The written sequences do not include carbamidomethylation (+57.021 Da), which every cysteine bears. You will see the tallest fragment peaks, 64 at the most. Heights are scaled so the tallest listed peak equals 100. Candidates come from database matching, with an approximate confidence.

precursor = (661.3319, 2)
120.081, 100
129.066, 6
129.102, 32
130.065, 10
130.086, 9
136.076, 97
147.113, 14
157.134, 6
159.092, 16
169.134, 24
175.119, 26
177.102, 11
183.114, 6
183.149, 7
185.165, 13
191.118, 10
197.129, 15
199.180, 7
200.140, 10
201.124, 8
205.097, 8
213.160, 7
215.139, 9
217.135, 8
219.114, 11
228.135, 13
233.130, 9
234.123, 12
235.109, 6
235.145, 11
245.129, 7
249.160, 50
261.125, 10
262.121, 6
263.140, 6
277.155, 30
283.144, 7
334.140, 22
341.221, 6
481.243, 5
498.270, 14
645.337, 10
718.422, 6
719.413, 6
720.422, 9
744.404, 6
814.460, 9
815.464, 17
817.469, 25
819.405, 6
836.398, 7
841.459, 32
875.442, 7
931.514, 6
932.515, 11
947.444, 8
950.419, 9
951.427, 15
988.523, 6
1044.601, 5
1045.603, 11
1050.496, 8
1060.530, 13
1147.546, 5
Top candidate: FADFPVFPPER 0.99
PTMs: none | Precursor mass error: -0.8 ppm | Bond coverage: 7 of 10
Ions assigned:
120.081, 100 Imm-F
129.066, 6 ?
129.102, 32 ?
130.065, 10 ?
130.086, 9 ?
136.076, 97 ?
147.113, 14 ?
157.134, 6 ?
159.092, 16 ?
169.134, 24 ?
175.119, 26 y1
177.102, 11 ?
183.114, 6 ?
183.149, 7 ?
185.165, 13 ?
191.118, 10 a2
197.129, 15 ?
199.180, 7 ?
200.140, 10 ?
201.124, 8 ?
205.097, 8 ?
213.160, 7 ?
215.139, 9 ?
217.135, 8 ?
219.114, 11 b2
228.135, 13 ?
233.130, 9 ?
234.123, 12 ?
235.109, 6 ?
235.145, 11 ?
245.129, 7 ?
249.160, 50 ?
261.125, 10 ?
262.121, 6 ?
263.140, 6 ?
277.155, 30 ?
283.144, 7 ?
334.140, 22 b3
341.221, 6 ?
481.243, 5 y4-NH3
498.270, 14 y4
645.337, 10 y5
718.422, 6 ?
719.413, 6 ?
720.422, 9 ?
744.404, 6 y6
814.460, 9 ?
815.464, 17 ?
817.469, 25 ?
819.405, 6 ?
836.398, 7 ?
841.459, 32 y7
875.442, 7 ?
931.514, 6 ?
932.515, 11 ?
947.444, 8 ?
950.419, 9 ?
951.427, 15 ?
988.523, 6 y8
1044.601, 5 ?
1045.603, 11 ?
1050.496, 8 ?
1060.530, 13 ?
1147.546, 5 b10

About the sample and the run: Enzyme used for proteolysis: trypsin. Measured on Q Exactive HF (HCD).